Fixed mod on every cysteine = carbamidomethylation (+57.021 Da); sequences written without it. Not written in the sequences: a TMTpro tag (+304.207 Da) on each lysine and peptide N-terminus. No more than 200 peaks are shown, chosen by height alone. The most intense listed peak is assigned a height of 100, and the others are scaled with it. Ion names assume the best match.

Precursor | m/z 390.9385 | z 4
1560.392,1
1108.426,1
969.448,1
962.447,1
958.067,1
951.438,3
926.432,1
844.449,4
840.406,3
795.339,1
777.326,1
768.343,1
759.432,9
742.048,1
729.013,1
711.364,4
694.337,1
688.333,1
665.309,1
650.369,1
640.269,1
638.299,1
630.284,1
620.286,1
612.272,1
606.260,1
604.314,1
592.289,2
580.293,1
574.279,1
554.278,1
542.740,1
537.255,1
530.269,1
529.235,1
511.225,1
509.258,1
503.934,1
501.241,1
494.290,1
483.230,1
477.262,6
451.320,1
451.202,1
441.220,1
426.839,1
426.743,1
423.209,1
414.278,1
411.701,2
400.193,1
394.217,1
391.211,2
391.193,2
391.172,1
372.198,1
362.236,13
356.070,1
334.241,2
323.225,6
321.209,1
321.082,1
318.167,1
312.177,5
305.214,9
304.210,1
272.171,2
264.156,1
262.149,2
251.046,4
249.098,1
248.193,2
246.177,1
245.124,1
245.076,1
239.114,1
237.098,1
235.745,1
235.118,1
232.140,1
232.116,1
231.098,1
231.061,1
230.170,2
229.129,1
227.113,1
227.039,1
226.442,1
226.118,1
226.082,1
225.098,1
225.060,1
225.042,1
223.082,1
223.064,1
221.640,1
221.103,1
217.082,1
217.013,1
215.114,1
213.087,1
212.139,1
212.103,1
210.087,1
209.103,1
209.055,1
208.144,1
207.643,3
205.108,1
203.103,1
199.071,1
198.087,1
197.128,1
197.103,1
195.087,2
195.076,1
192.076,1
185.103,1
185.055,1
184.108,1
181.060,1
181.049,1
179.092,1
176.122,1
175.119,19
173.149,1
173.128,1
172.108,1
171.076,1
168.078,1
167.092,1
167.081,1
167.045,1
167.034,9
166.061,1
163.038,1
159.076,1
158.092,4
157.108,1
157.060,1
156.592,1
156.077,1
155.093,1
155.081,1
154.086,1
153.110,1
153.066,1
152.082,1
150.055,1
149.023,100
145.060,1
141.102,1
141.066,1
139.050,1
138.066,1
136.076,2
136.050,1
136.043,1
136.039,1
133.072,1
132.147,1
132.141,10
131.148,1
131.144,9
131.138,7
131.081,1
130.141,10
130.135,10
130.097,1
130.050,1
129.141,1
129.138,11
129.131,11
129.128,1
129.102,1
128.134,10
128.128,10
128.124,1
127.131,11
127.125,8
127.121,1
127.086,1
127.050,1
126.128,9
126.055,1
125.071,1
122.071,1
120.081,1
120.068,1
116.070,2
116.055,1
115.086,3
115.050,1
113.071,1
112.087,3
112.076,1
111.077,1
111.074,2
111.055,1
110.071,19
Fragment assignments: 110.071 [H immonium], 111.074 [H immonium iso1], 112.087 [R-17 immonium], 126.128 [tag reporter], 127.121 [tag reporter], 127.125 [tag reporter], 127.131 [tag reporter], 128.124 [tag reporter], 128.128 [tag reporter], 128.134 [tag reporter], 129.128 [tag reporter], 129.131 [tag reporter], 129.138 [tag reporter], 129.141 [tag reporter], 130.135 [tag reporter], 130.141 [tag reporter], 131.138 [tag reporter], 131.144 [tag reporter], 131.148 [tag reporter], 132.141 [tag reporter], 132.147 [tag reporter], 156.592 [y2^2+], 157.108 [y1-18], 158.092 [y1-17], 175.119 [y1], 176.122 [y1 iso1], 305.214 [tag ion], 312.177 [y2], 334.241 [a1], 362.236 [b1], 400.193 [internal-ENR], 411.701 [y6-18^2+], 423.209 [y3-18], 441.220 [y3], 477.262 [b2], 529.235 [internal-EENR], 537.255 [internal-NREH], 542.740 [y8^2+], 574.279 [b3-18], 580.293 [y4-17], 592.289 [b3], 694.337 [y5-17], 711.364 [y5], 840.406 [y6], 951.438 [y7-18], 969.448 [y7]
Sequence: GDDEENREHR
Certainty: high, 99%
Elemental formula: C55[13C]7H98N20[15N]2O25 | Calculated mass: 1559.7249 Da | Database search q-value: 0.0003 | Source protein: BTB/POZ domain-containing adapter for CUL3-mediated RhoA degradation protein 1 (Kctd13, Q8BGV7) | Protein positions: 295-304 | Protein's organism: Mus musculus | Measured neutral mass: 1559.725 Da | Residues the ladder does not order: N6-R7

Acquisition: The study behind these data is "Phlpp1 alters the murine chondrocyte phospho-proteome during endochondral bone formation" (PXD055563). Source organism: Mus musculus. Conditions of this sample: material: chondrocytes; extract: total protein (unenriched); fraction: 09. Digestion of the proteins employed trypsin. Measurements were performed with Orbitrap Fusion Lumos as the instrument.